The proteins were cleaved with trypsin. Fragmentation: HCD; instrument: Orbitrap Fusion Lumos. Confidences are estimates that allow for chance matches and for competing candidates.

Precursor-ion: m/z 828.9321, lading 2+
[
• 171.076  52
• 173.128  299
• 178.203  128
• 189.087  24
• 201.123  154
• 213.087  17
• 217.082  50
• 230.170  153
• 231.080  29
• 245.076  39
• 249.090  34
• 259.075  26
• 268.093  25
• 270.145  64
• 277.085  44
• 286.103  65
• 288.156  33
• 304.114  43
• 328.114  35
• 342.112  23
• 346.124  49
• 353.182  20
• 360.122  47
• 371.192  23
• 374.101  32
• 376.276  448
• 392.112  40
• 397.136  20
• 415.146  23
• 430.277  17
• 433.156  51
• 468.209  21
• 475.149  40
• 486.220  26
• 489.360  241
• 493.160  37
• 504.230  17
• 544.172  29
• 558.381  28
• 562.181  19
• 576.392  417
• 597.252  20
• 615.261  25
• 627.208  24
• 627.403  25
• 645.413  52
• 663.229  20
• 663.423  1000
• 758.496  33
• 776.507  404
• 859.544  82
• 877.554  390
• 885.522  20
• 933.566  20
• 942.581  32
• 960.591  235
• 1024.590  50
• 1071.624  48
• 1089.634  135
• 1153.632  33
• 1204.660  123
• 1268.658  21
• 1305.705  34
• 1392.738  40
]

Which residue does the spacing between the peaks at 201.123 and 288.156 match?
Measured gap 87.033 versus residue mass 87.032: a match to serine (S).

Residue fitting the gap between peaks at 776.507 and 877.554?
Observed difference: 101.047. Matching residue: threonine (T). Residue mass: 101.048.

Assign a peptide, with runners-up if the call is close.
SLSTDEM[Oxidation]TLSSLK[TMT6plex]
Confidence: secure
Next best: none in contention

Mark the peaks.
internal ST-H2O = 171.076, a2 = 173.128, internal ST = 189.087, b2 = 201.123, internal TD = 217.082, intact tag = 230.170, internal M[Oxidation]T-H2O = 231.080, internal DE = 245.076, internal M[Oxidation]T = 249.090, internal EM[Oxidation]-H2O = 259.075, b3-H2O = 270.145, internal EM[Oxidation] = 277.085, internal STD-H2O = 286.103, b3 = 288.156, internal STD = 304.114, internal TDE-H2O = 328.114, internal TDE = 346.124, b4-H2O = 371.192, internal DEM[Oxidation]-H2O = 374.101, y1 = 376.276, internal DEM[Oxidation] = 392.112, y6-H2O²⁺ = 430.277, internal STDE = 433.156, b5-H2O = 486.220, y2 = 489.360, internal TDEM[Oxidation] = 493.160, b5 = 504.230, y3-H2O = 558.381, y3 = 576.392, b6-H2O = 615.261, y4-H2O = 645.413, y4 = 663.423, y5-H2O = 758.496, y5 = 776.507, y6-H2O = 859.544, y6 = 877.554, y7-CH4SO = 960.591, y7 = 1024.590, y8-CH4SO = 1089.634, y8 = 1153.632, y9-CH4SO = 1204.660, y9 = 1268.658, y10-CH4SO = 1305.705, y11-CH4SO = 1392.738

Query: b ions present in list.
b2, b3 and b5.

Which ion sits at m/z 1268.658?
At m/z 1268.658: y9, corresponding to the last 9 residues (DEMTLSSLK), charge 1+.

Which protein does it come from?
Dihydropyrimidine dehydrogenase [NADP(+)] (Dpyd, Q8CHR6), residues 260 to 272.